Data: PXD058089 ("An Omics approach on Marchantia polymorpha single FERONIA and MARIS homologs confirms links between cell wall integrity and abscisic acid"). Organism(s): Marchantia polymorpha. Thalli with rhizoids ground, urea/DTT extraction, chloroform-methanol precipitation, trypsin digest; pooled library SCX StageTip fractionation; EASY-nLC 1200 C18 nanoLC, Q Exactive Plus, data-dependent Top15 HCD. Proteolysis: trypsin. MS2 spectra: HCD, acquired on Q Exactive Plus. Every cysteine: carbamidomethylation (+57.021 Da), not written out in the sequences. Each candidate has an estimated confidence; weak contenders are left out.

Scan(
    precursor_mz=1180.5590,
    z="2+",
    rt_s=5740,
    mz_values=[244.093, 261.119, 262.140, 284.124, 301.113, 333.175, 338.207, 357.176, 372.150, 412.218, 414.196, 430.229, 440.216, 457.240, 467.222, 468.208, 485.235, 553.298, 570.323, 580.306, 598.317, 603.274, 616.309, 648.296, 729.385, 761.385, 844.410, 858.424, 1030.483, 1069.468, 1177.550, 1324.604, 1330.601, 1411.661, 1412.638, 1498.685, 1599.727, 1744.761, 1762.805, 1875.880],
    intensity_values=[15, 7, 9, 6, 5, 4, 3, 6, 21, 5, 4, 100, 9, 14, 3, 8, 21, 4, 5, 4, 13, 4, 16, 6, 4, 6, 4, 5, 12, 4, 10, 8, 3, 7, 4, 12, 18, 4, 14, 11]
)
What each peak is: y2 262.140, y3 333.175, y4 430.229, y5 616.309, y6 729.385, y9 1030.483, y10 1177.550, y12 1411.661, y13 1498.685, y14 1599.727, y15 1762.805, y16 1875.880, b3 244.093, b4 372.150, b5 485.235, b6 598.317, b7 761.385, y4-18 412.218, b5-18 467.222, b5-17 468.208, b6-18 580.306, b8-18 844.410, a5 457.240, a6 570.323, internal-PAD 284.124, internal-GDQ 301.113, internal-DQI 357.176, internal-GDQI 414.196
Putative peptide: AGDQILYTSSFFGDELWPADK
Reliability: near certain
Could also be: none
Calculated monoisotopic mass: 2359.1008 Da
Precursor mass error: +1.1 ppm
Source protein: Rubredoxin-like domain-containing protein (AXG93_1793s1390, A0A176WIP9)
Taxon: Marchantia polymorpha
Stretches of unproven order: A1-D3, S10-F11, G13-E15, D20-K21